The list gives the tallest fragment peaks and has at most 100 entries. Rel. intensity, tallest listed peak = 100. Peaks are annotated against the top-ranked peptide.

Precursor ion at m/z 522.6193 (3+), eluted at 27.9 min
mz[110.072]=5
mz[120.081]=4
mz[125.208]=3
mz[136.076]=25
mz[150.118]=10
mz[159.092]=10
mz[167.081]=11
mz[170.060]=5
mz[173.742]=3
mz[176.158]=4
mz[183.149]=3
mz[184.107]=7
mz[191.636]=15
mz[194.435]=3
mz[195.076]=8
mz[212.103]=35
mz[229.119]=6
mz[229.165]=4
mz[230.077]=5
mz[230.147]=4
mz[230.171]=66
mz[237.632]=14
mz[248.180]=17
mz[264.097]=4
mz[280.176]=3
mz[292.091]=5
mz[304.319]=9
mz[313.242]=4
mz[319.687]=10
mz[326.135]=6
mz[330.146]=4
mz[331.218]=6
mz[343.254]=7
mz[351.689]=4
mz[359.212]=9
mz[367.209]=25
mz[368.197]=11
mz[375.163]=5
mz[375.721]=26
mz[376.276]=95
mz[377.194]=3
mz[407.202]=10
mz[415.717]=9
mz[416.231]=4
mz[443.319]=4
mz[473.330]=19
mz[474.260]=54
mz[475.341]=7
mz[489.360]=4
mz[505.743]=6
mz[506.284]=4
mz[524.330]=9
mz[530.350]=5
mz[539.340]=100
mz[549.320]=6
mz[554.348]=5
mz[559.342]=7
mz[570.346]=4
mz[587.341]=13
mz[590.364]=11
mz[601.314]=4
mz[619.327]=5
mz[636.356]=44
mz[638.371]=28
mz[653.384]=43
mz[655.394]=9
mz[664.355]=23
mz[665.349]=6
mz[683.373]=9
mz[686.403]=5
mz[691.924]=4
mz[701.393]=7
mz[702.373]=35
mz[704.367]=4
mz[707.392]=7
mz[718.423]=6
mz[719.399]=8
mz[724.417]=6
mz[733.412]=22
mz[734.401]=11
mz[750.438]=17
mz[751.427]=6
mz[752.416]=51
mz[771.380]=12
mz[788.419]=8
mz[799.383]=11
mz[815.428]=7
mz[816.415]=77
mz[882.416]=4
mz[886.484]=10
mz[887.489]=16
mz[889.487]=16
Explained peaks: 539.340 (y2), 376.276 (y1), 816.415 (b5), 230.171 (whole tag), 474.260 (b2), 752.416 (b5-CH4SO), 636.356 (y3-NH3), 653.384 (y3), 212.103 (internal NP), 702.373 (b4), 638.371 (b4-CH4SO), 375.721 (y4++), 136.076 (immonium Y), 367.209 (y4-NH3++), 733.412 (y4-NH3), 750.438 (y4), 587.341 (b3), 799.383 (b5-NH3), 788.419 (a5), 184.107 (internal NP-CO), 229.119 (internal ID), 230.077 (internal DN)
Peptide: [+229.1629]-PM[+15.9949]IDNPNYK[+229.1629] (0.85); else [+229.1629]-P[+15.9949]MIDNPNYK[+229.1629] (0.15)
The fragments leave the site open.
Modified residues: a TMT 6/10/11-plex tag on the N-terminus, oxidation on M2 and a TMT 6/10/11-plex tag on K9 | Elemental formula: C64[13C]8H114N14[15N]2O20S | Explained intensity: 61% | Cleavages seen: 7 of 8 | Protein: Calnexin (Canx, P35565) | Taxon: Rattus norvegicus | Measured neutral mass: 1564.836 Da

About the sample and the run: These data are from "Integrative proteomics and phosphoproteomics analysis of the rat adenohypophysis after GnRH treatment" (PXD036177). Taxonomy: Rattus norvegicus. Recorded for this sample: material: adenohypophysis; multiplexed conditions: negative control and GnRH (gonadorelin) treated. The protein sample was treated with trypsin for digestion. Mass spectrometer: Q Exactive HF. Fragmentation method: HCD.